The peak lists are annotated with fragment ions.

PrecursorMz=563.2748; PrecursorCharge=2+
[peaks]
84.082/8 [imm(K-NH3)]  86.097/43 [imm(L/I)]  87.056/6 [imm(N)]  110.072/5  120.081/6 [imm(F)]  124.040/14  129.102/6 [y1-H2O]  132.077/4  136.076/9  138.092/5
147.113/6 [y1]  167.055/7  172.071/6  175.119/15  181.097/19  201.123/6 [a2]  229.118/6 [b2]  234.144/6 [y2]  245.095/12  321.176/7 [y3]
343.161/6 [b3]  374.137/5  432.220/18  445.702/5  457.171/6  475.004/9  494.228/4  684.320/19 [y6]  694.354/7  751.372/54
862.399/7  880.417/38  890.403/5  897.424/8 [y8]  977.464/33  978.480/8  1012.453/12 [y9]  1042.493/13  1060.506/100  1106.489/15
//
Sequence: IDNVSFESSK [99%]
Elemental formula: C48H76N12O19; Theoretical neutral mass: 1124.5350 Da; Share of listed intensity explained: 26%; Backbone bonds with an ion: 7 of 9; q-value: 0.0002; Order not fixed by the main ion series: S5-E7

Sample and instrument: Source species: Flavobacterium johnsoniae. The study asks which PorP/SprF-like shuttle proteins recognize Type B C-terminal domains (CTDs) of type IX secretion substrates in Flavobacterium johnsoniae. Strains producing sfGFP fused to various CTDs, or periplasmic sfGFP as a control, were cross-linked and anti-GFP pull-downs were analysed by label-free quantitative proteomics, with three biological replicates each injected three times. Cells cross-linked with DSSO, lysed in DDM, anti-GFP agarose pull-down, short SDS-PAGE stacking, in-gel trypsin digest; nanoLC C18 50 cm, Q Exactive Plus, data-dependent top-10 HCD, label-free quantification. Experimental condition: strain: CJ1827 (streptomycin-resistant derivative of ATCC 17061); material: cell lysate; medium: Casitone Yeast Extract (CYE); extract: anti-GFP co-immunoprecipitation after DSSO cross-linking. Peptides were produced with trypsin as the protease. The data come from Q Exactive Plus. Charge deconvolution was applied to those fragments whose charge was readable.